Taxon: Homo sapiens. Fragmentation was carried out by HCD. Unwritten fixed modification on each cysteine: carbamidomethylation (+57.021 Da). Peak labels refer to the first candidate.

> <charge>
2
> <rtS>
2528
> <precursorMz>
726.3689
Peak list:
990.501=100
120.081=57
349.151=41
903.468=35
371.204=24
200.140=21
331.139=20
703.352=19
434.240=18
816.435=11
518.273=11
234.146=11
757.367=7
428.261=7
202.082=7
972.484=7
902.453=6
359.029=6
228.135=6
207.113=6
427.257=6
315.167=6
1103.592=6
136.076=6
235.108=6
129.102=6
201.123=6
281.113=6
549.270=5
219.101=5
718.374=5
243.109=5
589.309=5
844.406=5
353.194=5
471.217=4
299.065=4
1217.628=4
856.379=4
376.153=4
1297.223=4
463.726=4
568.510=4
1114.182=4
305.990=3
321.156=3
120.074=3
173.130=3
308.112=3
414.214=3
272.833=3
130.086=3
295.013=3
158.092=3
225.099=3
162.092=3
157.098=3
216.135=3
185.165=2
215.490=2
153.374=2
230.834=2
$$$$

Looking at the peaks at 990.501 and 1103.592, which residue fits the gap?
Observed difference: 113.091. Matching residue: leucine or isoleucine (L/I). Residue mass: 113.084.

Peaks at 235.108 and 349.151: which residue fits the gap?
The gap equals 114.043 and corresponds to asparagine (N), which has a residue mass of 114.043.

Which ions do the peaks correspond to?
120.081 imm F | 129.102 y1-H2O | 130.086 y1-NH3 | 173.130 internal IS-CO | 200.140 internal NI-CO | 201.123 internal IS | 202.082 internal SN | 207.113 a2 | 216.135 y2-H2O | 225.099 internal HS | 228.135 internal NI | 234.146 y2 | 235.108 b2 | 315.167 internal SNI | 321.156 a3 | 331.139 b3-H2O | 349.151 b3 | 353.194 y3-H2O | 371.204 y3 | 518.273 y4 | 549.270 b5 | 589.309 y5 | 703.352 y6 | 816.435 y7 | 903.468 y8 | 972.484 y9-H2O | 990.501 y9 | 1103.592 y10 | 1217.628 y11

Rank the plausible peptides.
FSNISSINAFHSK, very strong, 99%

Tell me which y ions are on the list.
y2, y3, y4, y5, y6, y7, y8, y9, y10 and y11.